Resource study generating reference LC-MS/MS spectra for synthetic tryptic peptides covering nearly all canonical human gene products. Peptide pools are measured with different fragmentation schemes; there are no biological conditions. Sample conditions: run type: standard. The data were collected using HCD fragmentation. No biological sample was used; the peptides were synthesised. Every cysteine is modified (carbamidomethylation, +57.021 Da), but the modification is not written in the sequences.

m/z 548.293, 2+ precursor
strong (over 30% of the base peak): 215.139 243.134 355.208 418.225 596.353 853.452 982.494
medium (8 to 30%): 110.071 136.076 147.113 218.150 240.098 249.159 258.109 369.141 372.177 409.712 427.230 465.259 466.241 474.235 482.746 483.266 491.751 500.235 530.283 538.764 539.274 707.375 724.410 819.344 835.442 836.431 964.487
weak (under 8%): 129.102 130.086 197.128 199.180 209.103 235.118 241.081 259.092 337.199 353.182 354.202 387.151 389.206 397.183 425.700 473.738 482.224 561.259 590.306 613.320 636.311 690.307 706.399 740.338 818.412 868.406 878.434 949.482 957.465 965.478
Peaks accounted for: 110.071 (immonium H); 129.102 (y1-H2O); 130.086 (y1-NH3); 147.113 (y1); 209.103 (internal HA); 215.139 (a2); 218.150 (y2); 240.098 (internal EQ-H2O); 241.081 (internal EE-H2O); 243.134 (b2); 258.109 (internal EQ); 259.092 (internal EE); 337.199 (y3-H2O); 355.208 (y3); 369.141 (internal EEQ-H2O); 372.177 (b3); 387.151 (internal EEQ); 418.225 (y7-H2O++); 427.230 (y7++); 465.259 (y4-H2O); 466.241 (y4-NH3); 482.224 (b4-H2O); 482.746 (y8-H2O++); 483.266 (y4); 491.751 (y8++); 500.235 (b4); 596.353 (y5); 613.320 (b5); 724.410 (y6); 835.442 (y7-H2O); 836.431 (y7-NH3); 853.452 (y7); 878.434 (b7); 949.482 (b8); 964.487 (y8-H2O); 982.494 (y8)
Interpretation: LEEQLQHAK, firm
Mods: none
Measured neutral mass: 1094.571 Da
Order taken from the database: none